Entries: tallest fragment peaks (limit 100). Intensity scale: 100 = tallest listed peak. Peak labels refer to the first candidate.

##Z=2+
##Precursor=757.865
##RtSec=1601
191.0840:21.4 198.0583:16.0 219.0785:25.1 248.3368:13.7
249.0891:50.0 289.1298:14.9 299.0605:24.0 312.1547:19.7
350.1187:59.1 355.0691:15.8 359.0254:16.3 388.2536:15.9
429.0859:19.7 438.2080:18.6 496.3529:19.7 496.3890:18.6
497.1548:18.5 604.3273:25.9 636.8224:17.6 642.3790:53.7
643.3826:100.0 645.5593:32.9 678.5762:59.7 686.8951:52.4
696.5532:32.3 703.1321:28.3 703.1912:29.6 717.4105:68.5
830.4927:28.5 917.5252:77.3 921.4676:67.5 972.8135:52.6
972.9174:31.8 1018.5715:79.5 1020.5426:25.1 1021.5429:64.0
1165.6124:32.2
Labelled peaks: 388.2536 -> y3, 604.3273 -> y5, 717.4105 -> y6, 830.4927 -> y7, 917.5252 -> y8, 1018.5715 -> y9, 1165.6124 -> y10, 219.0785 -> b2, 350.1187 -> b3, 497.1548 -> b4, 191.0840 -> a2
Possible peptides:
1) M[Oxidation]AMM[Oxidation]TSIITDLQK (probable)
2) MAM[Oxidation]M[Oxidation]TSIITDLQK (unlikely)
The fragments leave the site open.
Modifications: oxidation on M1 and oxidation on M4 | Formula: C62H111N15O22S3 | Bonds covered: 8 of 12 | From protein: Clathrin heavy chain (SS50377_14164, V6LQ88) | Position in protein: 1819-1831 | Organism: Spironucleus salmonicida

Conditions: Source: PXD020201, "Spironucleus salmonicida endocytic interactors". Organism(s): Spironucleus salmonicida. The study looks at the endocytic system of Giardia lamblia and related metamonads, including clathrin heavy chain (CHC) and light chain across lineages. For Spironucleus salmonicida, HA-tagged CHC interactors were identified by native (non-cross-linked) co-immunoprecipitation, with co-IPs from non-transgenic wild-type parasites as controls. Sample conditions: extract: native anti-HA co-immunoprecipitation eluate. Enzyme used for proteolysis: trypsin. Note that the instrument was Orbitrap Fusion Lumos.